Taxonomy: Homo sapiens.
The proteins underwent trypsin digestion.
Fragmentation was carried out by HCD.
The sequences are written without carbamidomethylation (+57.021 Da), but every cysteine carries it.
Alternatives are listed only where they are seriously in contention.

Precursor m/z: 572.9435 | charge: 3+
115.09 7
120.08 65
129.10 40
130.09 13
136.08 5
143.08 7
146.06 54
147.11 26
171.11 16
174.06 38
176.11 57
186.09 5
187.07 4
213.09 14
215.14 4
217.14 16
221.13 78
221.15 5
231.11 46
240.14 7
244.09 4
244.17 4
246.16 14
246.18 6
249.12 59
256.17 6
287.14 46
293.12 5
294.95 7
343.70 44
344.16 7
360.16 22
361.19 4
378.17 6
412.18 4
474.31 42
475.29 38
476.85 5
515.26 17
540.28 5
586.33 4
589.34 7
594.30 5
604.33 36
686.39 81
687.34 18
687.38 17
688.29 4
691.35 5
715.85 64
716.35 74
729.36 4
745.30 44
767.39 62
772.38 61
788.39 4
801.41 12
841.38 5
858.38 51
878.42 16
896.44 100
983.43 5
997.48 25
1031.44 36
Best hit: [Acetyl]-MLGGEEEKDPDAQKK
Chance of being right: 99%
Runners-up: none
PTMs: acetylation on the N-terminus
Formula: C71H117N19O28S
Error: +2.9 ppm
Bond coverage: 9 of 14
Taxon: Homo sapiens
Interpreted peaks:
129.10 y1-H2O
130.09 y1-NH3
146.06 a1
147.11 y1
174.06 b1
244.09 internal-GGE
287.14 b2
343.70 y6++
344.16 b3
412.18 internal-PDAQ
474.31 y4
515.26 y14+++
589.34 y5
594.30 y10++
686.39 y6
687.34 y12++
715.85 y13++
716.35 y13++ 13C
772.38 y14++
801.41 y7
1031.44 b9